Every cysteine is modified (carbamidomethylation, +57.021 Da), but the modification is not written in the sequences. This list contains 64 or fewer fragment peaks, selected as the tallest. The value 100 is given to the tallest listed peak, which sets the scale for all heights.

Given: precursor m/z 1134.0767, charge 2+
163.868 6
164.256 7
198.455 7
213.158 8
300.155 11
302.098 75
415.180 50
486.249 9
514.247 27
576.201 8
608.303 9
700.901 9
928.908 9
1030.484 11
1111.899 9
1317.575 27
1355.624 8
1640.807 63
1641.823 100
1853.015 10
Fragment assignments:
- y5, 608.30
- y9, 1030.48
- y12, 1317.58
- y15, 1640.81
- b3, 302.10
- b4, 415.18
- b5, 514.25
- b16-H2O, 1641.82
- int LV, 213.16
- int N(+0.98)AL, 300.16
Suggested sequence: DN(+0.98)ALVLPILTADSTAYSYNPK, probability 0.85
Molecular formula: C102H159N23O35; Precursor mass error: +0.9 ppm; Matched intensity: 83%; Cleavages seen: 7 of 20; Taxon: Trichoplusia ni; Neutral mass: 2266.139 Da; Stretches of unproven order: D1-A3, P7-L9, T10-D12, S13-Y16, S17-K21

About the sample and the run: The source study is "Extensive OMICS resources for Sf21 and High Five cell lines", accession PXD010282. Species listed for the study: Spodoptera frugiperda and Trichoplusia ni. The sample: strain: High Five; material: cells; extract: tryptic peptides, high pH reversed-phase prefractionated; method: MaxQuant Andromeda peak list, HCD FTMS. Protein digestion was performed with trypsin. Fragments with a clear isotope pattern were recalculated as singly charged ions.